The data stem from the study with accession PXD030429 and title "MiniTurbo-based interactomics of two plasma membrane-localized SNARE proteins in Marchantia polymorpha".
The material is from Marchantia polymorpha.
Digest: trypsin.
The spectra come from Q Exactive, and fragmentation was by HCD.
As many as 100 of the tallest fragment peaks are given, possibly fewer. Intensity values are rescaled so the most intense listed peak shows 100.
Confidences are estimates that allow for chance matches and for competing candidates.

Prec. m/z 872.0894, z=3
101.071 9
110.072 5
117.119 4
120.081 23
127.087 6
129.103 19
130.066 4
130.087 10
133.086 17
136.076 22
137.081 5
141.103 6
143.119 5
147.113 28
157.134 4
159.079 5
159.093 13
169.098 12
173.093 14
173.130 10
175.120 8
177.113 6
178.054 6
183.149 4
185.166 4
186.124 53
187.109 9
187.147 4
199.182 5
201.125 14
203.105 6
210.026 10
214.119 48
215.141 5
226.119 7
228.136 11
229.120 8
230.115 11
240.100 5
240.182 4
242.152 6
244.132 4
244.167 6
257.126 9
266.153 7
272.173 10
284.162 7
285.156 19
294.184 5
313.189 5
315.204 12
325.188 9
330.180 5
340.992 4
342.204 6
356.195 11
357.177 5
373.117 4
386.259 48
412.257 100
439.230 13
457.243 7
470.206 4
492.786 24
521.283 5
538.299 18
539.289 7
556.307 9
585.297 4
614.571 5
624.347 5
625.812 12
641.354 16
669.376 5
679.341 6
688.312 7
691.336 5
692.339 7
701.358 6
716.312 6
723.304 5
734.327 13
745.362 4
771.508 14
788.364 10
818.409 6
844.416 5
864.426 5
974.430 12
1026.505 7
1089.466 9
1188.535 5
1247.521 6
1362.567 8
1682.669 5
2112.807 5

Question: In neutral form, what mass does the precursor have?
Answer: The value is 2613.246 Da, the product of (m/z − 1.00728) and 3.

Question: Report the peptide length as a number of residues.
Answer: 24 residues long.

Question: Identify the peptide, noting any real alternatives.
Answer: NVAATVVQQDLLDGTDWM[Oxidation]NDPPAK (prob. 0.99)

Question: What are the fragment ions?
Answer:
imm. Q	101.071
y1-H2O	129.103
y1-NH3	130.087
int. PA-CO	141.103
y1	147.113
int. GT	159.079
imm. W	159.093
int. PA	169.098
int. AT	173.093
a2	186.124
y2-NH3	201.125
b2	214.119
int. AAT-H2O	226.119
int. VQ	228.136
int. DL	229.120
int. VAA	242.152
int. AAT	244.132
int. QQ	257.126
int. PPA	266.153
b3	285.156
y3	315.204
int. DLL	342.204
b4	356.195
int. QDL	357.177
y4	412.257
b5-H2O	439.230
b5	457.243
b6-H2O	538.299
b6-NH3	539.289
b6	556.307
y7	788.364
y8	974.430
b10	1026.505
y9	1089.466
y11	1247.521
y12	1362.567

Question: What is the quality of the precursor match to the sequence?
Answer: Using the theoretical m/z of 872.0866, one obtains an error of +3.2 ppm.

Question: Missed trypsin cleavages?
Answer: Count: 0.

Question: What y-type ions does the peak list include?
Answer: y1, y3, y4, y7, y8, y9, y11 and y12.

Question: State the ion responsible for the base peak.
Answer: m/z 412.257: y4, the last 4 residues (PPAK), charge 1+.